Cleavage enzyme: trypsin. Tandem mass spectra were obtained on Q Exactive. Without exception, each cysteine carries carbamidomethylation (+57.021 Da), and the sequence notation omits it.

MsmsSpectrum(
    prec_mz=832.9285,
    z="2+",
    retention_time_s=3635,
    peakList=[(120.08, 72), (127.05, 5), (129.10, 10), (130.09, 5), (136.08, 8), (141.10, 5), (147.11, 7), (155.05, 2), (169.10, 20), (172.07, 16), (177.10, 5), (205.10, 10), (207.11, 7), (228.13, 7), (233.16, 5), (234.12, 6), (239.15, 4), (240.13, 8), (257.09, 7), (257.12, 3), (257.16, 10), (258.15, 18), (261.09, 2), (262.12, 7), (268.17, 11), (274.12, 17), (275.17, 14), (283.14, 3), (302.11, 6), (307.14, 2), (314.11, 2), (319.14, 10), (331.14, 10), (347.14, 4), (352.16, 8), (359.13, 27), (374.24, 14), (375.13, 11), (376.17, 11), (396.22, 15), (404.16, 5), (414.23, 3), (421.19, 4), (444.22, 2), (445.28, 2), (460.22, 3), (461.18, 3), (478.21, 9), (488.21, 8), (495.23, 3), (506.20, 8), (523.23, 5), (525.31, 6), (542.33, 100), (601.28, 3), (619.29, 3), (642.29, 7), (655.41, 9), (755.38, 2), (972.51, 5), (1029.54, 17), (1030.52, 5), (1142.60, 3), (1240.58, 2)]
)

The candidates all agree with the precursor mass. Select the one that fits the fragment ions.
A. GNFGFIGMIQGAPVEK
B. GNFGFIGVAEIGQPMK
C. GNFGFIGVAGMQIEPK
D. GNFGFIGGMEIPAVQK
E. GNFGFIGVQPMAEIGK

D: GNFGFIGGMEIPAVQK.

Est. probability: 0.99
Fragment annotation:
y5	542.33
F immonium	120.08
b4-NH3	359.13
int PA	169.10
y2-NH3	258.15
y10	1029.54
b2	172.07
int PAVQ	396.22
y2	275.17
y3	374.24
int GGME	375.13
b4	376.17
int PAV	268.17
y2-H2O	257.16
b3	319.14
int FG	205.10
y1-H2O	129.10
y6	655.41
b5-NH3	506.20
int FGF	352.16
y1	147.11
int VQ	228.13
int NF	262.12
b3-NH3	302.11
y5-NH3	525.31
int NF-CO	234.12
int PA-CO	141.10
b5	523.23
y1-NH3	130.09
y9	972.51
int FG-CO	177.10
b6-NH3	619.29
y4	445.28
b2-NH3	155.05
int ME	261.09